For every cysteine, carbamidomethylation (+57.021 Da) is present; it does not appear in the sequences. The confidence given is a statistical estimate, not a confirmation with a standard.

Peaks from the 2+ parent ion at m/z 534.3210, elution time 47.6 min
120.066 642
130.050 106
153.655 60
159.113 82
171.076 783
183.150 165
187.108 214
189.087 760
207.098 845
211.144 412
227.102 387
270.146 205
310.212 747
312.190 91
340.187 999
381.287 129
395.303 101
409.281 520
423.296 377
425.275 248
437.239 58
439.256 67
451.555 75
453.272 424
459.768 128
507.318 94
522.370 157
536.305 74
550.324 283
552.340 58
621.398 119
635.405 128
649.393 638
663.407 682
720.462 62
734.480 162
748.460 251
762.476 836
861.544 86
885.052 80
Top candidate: IPEIPLVVST (confidence 99%)
Modifications: none | Precursor mass error: +0.0 ppm | Bond coverage: 8 of 9 | Residues the ladder does not order: I1-P2
Assignments: 120.066 = y1, 159.113 = internal VS-CO, 183.150 = a2, 187.108 = internal VS, 189.087 = y2-H2O, 207.098 = y2, 211.144 = b2, 227.102 = internal PE, 310.212 = internal PLV, 312.190 = a3, 340.187 = b3, 409.281 = internal PLVV, 423.296 = internal IPLV, 425.275 = a4, 437.239 = internal PEIP, 453.272 = b4, 550.324 = b5, 649.393 = internal PEIPLV, 663.407 = b6, 734.480 = a7, 762.476 = b7, 861.544 = b8

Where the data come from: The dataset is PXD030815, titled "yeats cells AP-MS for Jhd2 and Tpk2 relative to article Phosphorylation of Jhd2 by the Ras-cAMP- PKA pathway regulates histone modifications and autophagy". The biological material was derived from Saccharomyces cerevisiae. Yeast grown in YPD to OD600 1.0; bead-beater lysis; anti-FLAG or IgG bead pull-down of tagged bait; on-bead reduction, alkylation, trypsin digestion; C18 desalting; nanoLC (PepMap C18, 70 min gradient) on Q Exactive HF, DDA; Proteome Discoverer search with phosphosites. Sample conditions: material: affinity-purified protein complexes from cell lysate; medium: YPD rich medium; time: grown to OD600 1.0; extract: anti-FLAG or IgG bead affinity purification, on-bead trypsin digest. Enzyme used for proteolysis: trypsin. Acquisition: HCD on Q Exactive HF.